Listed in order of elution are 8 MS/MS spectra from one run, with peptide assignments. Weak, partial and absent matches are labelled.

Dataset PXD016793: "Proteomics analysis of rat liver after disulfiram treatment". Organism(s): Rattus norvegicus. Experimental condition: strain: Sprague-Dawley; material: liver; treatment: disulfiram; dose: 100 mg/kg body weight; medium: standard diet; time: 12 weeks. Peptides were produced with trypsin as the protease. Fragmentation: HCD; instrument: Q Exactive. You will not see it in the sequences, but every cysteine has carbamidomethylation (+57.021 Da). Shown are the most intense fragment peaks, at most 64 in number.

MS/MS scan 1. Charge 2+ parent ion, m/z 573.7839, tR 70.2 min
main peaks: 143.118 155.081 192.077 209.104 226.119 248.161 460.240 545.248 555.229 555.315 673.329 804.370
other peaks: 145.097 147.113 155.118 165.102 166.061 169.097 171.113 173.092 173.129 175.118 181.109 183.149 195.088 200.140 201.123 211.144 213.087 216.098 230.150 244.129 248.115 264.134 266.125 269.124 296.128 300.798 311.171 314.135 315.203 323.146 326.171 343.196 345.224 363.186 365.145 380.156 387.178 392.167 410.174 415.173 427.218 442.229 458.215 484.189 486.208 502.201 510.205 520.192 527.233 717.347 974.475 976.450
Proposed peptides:
1. ATAVMPD[Dehydrated]GQFK - good, 85%
2. anything else - speculative, 15%
Modified residues: dehydration on D7
Molecular formula: C51H79N13O15S
Backbone bonds with an ion: 5 of 10
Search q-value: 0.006
Fragment assignments: 147.113 [y1], 673.329 [y6], 804.370 [y7], 974.475 [y9], 173.092 [b2], 244.129 [b3], 343.196 [b4], 155.081 [b2-H2O], 226.119 [b3-H2O], 145.097 [a2], 315.203 [a4], 380.156 [internal PD[Dehydrated]GQ]

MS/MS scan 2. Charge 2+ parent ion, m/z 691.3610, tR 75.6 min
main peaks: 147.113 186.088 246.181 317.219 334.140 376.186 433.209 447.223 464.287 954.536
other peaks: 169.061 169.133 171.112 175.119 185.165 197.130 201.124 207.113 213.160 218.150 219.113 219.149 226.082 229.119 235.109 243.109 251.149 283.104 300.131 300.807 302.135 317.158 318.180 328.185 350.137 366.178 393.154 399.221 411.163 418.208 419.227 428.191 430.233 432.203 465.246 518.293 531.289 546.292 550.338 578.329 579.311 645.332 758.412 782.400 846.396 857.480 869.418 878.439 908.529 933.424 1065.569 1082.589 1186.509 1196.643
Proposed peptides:
1. GQNQPVLNIT[Formyl]NR - good, 85%
2. anything else - speculative, 15%
Modified residues: formylation on T10
Molecular formula: C57H96N20O20
Backbone bonds with an ion: 9 of 11
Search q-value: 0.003
Species: Rattus norvegicus
Fragment assignments: 175.119 [y1], 418.208 [y3], 531.289 [y4], 645.332 [y5], 758.412 [y6], 857.480 [y7], 954.536 [y8], 1082.589 [y9], 1196.643 [y10], 186.088 [b2], 300.131 [b3], 428.191 [b4], 1065.569 [y9-NH3], 169.061 [b2-NH3], 283.104 [b3-NH3], 411.163 [b4-NH3]

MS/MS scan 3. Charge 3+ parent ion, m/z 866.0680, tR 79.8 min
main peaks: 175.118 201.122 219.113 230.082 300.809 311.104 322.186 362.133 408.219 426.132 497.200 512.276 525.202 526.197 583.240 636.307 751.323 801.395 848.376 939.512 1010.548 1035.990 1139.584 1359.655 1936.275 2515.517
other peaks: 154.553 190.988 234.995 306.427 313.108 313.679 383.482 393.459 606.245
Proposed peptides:
1. YM[Oxidation]DVPENNQQGYEAGSVALHVEK selected as M+2 - fair, 70%
2. YM[Oxidation]DVPENN[Deamidated]QQGYEAGSVALHVEK selected as M+1 - speculative, 5%
3. YM[Oxidation]DVPEN[Deamidated]NQQGYEAGSVALHVEK selected as M+1 - speculative, 5%
4. anything else - speculative, 20%
Fragment assignments for the first candidate: 512.276 [y4], 939.512 [y9], 1010.548 [y10], 1139.584 [y11], 1359.655 [y13], 311.104 [b2], 426.132 [b3], 525.202 [b4], 497.200 [a4], 322.186 [internal ALH], 362.133 [internal M[Oxidation]DV], 583.240 [internal PENNQ]

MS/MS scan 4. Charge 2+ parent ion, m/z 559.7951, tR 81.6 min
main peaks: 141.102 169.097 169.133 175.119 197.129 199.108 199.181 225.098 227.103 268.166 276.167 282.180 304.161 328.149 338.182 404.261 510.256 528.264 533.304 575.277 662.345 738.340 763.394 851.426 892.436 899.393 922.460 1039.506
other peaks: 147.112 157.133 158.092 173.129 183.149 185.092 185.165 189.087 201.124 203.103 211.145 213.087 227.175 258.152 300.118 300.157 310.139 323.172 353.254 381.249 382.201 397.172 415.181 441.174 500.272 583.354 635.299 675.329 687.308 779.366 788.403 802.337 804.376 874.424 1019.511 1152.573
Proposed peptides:
1. VPAIYGVDT[Formyl]R - good, 90%
Modified residues: formylation on T9
Molecular formula: C50H79N13O16
Backbone bonds with an ion: 7 of 9
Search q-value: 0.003
Species: Rattus norvegicus
Fragment assignments: 175.119 [y1], 304.161 [y2], 575.277 [y5], 738.340 [y6], 851.426 [y7], 922.460 [y8], 1019.511 [y9], 510.256 [y9^2], 197.129 [b2], 268.166 [b3], 381.249 [b4], 158.092 [y1-NH3], 169.133 [a2], 353.254 [a4], 282.180 [internal PAI]

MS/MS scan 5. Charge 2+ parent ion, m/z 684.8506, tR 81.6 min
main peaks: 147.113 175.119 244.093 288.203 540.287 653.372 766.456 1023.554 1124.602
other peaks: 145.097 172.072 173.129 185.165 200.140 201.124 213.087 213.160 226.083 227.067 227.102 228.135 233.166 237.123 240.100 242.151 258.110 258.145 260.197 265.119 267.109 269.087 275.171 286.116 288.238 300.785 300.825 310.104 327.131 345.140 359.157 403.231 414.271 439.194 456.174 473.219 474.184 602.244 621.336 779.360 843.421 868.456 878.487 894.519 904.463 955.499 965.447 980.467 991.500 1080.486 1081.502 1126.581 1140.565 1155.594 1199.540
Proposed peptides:
1. DQTEQILHDIR selected as M+1 - firm, 99%
Modified residues: none
Molecular formula: C57H94N18O21
Backbone bonds with an ion: 9 of 10
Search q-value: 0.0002
Species: Rattus norvegicus
Fragment assignments: 175.119 [y1], 288.203 [y2], 403.231 [y3], 540.287 [y4], 653.372 [y5], 766.456 [y6], 894.519 [y7], 1023.554 [y8], 1124.602 [y9], 244.093 [b2], 345.140 [b3], 474.184 [b4], 602.244 [b5], 1080.486 [b9], 226.083 [b2-H2O], 227.067 [b2-NH3], 327.131 [b3-H2O], 456.174 [b4-H2O], 240.100 [internal EQ-H2O], 242.151 [internal QI], 258.110 [internal EQ], 359.157 [internal QTE]

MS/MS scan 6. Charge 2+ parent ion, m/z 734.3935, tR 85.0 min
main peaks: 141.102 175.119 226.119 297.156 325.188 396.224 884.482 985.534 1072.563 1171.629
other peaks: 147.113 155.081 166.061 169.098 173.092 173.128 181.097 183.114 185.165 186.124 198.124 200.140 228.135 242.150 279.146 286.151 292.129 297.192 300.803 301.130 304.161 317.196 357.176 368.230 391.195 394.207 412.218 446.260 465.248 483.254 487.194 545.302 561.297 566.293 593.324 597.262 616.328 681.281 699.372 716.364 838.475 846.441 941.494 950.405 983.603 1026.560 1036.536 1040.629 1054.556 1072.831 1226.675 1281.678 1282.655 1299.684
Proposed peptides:
1. APQVSTPT[Formyl]LVEAAR - good, 85%
2. anything else - speculative, 15%
Modified residues: formylation on T8
Molecular formula: C63H106N18O22
Backbone bonds with an ion: 8 of 13
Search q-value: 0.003
Species: Rattus norvegicus
Fragment assignments: 175.119 [y1], 317.196 [y3], 545.302 [y5], 884.482 [y8], 985.534 [y9], 1072.563 [y10], 1171.629 [y11], 1299.684 [y12], 169.098 [b2], 297.156 [b3], 396.224 [b4], 483.254 [b5], 1054.556 [y10-H2O], 1281.678 [y12-H2O], 1282.655 [y12-NH3], 279.146 [b3-H2O], 465.248 [b5-H2O], 566.293 [b6-H2O], 141.102 [a2], 368.230 [a4], 198.124 [internal PQ-CO], 200.140 [internal QV-CO], 226.119 [internal PQ], 228.135 [internal QV], 325.188 [internal PQV], 412.218 [internal PQVS]

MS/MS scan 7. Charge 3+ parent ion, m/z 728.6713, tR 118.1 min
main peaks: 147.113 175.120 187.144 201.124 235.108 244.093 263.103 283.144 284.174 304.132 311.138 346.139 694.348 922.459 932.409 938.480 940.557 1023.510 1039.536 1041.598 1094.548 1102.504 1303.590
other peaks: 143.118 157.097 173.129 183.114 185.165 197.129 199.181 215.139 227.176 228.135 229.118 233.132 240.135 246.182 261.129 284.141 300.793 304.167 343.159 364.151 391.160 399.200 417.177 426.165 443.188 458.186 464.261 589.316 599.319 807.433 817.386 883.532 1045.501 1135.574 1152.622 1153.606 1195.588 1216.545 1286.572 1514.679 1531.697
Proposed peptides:
1. YFDQVDISNGLDW[Dioxidation]SLDHK - good, 90%
Modified residues: dioxidation on W13
Molecular formula: C97H138N24O34
Backbone bonds with an ion: 13 of 17
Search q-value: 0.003
Species: Rattus norvegicus
Fragment assignments: 147.113 [y1], 284.174 [y2], 399.200 [y3], 599.319 [y5], 817.386 [y6], 932.409 [y7], 1045.501 [y8], 1102.504 [y9], 1216.545 [y10], 1303.590 [y11], 1531.697 [y13], 311.138 [b2], 426.165 [b3], 1286.572 [y11-NH3], 1514.679 [y13-NH3], 283.144 [a2], 343.159 [internal DQV], 391.160 [internal FDQ], 458.186 [internal DQVD]

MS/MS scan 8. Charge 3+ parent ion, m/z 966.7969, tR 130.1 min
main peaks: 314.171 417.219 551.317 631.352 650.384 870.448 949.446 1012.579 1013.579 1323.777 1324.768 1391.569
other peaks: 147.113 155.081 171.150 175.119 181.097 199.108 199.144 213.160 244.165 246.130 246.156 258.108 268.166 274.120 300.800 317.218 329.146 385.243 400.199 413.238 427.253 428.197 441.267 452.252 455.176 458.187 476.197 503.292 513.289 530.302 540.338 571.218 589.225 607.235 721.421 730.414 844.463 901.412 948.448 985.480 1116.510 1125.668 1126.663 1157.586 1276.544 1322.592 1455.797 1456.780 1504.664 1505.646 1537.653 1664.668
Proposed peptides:
1. VVDVILGAFGACSASQGCM[Oxidation]NNVTLGNAR selected as M+1 - good, 90%
Modified residues: oxidation on M19
Molecular formula: C119H197N37O41S3
Backbone bonds with an ion: 11 of 27
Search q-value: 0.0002
Species: Rattus norvegicus
Fragment assignments: 175.119 [y1], 246.156 [y2], 417.219 [y4], 530.302 [y5], 631.352 [y6], 730.414 [y7], 844.463 [y8], 1322.592 [y12], 199.144 [b2], 314.171 [b3], 413.238 [b4], 400.199 [y4-NH3], 171.150 [a2], 385.243 [a4], 427.253 [internal VDVI], 441.267 [internal DVIL]